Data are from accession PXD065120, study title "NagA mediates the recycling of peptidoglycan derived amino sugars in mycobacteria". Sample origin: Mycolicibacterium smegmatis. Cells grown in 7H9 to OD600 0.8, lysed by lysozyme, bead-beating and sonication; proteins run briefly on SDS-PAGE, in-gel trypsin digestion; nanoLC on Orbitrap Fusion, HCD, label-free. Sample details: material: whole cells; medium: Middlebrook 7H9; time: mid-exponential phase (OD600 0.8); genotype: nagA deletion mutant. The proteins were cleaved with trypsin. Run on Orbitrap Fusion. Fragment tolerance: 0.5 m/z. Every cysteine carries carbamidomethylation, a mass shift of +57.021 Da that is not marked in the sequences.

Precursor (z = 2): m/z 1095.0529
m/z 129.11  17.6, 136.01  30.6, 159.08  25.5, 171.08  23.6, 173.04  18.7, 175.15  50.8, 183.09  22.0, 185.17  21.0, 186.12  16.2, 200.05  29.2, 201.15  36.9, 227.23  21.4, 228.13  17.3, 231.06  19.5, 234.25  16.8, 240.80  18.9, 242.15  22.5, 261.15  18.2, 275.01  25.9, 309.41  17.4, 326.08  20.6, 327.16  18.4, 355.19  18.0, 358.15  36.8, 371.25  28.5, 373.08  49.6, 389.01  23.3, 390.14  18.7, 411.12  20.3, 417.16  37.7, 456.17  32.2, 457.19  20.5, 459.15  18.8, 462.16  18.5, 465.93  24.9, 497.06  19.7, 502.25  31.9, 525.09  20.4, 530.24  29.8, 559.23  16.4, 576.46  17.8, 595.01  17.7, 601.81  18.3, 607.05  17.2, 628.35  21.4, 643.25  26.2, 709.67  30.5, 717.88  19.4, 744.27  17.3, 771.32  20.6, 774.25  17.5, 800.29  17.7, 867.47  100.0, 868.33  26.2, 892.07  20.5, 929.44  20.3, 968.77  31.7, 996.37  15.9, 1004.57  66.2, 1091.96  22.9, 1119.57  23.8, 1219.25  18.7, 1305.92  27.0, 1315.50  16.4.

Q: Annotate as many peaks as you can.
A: y1+ = 175.15 | y4+ = 456.17 | y8+ = 867.47 | y9+ = 1004.57 | y10+ = 1119.57 | b4+ = 417.16 | b5+ = 530.24 | b6+ = 643.25 | b7+ = 771.32 | a5+ = 502.25 | y8+ iso1 = 868.33

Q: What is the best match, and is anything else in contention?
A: ADDDLLQLWDHPVNTPALR
Confidence in the match: 99%
Alternatives: nothing close

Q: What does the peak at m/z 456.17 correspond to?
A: It is y4+ at m/z 456.17: the last 4 residues (PALR), charge 1+.